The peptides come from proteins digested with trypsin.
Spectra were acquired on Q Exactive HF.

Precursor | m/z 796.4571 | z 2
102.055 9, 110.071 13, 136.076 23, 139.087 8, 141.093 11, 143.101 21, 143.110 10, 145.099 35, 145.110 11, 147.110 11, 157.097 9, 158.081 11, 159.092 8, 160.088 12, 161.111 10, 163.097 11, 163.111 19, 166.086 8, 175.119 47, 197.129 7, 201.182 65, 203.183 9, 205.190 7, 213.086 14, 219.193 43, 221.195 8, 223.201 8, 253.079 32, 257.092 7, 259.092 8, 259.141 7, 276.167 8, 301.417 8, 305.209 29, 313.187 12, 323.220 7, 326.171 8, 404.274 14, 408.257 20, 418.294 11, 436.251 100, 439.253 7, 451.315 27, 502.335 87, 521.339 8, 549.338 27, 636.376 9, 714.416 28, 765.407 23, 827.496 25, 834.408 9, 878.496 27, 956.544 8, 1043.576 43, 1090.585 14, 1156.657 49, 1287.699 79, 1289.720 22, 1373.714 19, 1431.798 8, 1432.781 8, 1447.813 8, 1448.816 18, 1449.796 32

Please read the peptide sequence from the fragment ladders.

The neutral mass of the precursor (m/z 796.4571, 2+) is 1590.900 Da.

y ions read from the C-terminal end; the starting point is water plus a proton (19.018):
y1 175.119: +156.101 = R
y2 276.167: +101.048 = T
y4 502.335: +226.168 = a mass that would fit L/I + L/I
y6 714.416: +212.081 = possibly D + P (order not shown)
y7 827.496: +113.080 = L/I
y8 956.544: +129.048 = E
y9 1043.576: +87.032 = S
y10 1156.657: +113.081 = L/I
Remaining mass between the last y ion and MH+: 435.25 = M with the terminal +304.21

The b ladder begins at 1.007 (a proton) and is read from the N-terminus:
b1 436.251: +435.244 = M with the terminal +304.21
b2 549.338: +113.087 = L/I
b3 636.376: +87.038 = S
b4 765.407: +129.031 = E
b5 878.496: +113.089 = L/I
b7 1090.585: +212.089 = possibly D + P (order not shown)

The steps fix [+304.2054]-MLSEL{212.089}{226.168}TR, where a mass stands for residues that they leave open. I and L are not distinguished.

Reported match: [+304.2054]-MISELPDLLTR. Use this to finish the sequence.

212.089 Da is PD, whose residues add up to 212.080.
226.168 Da is LL, whose residues add up to 226.168.
The peptide's calculated mass is 1590.896 Da.

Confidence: 0.99
Assigned peaks: {"175.12": "y1", "276.17": "y2", "502.34": "y4", "714.42": "y6", "827.50": "y7", "956.54": "y8", "1043.58": "y9", "1156.66": "y10", "436.25": "b1", "549.34": "b2", "636.38": "b3", "765.41": "b4", "878.50": "b5", "1090.59": "b7", "259.14": "y2-NH3", "408.26": "a1", "521.34": "a2", "213.09": "internal-PD", "326.17": "internal-LPD", "439.25": "internal-LPDL", "102.06": "imm. E"}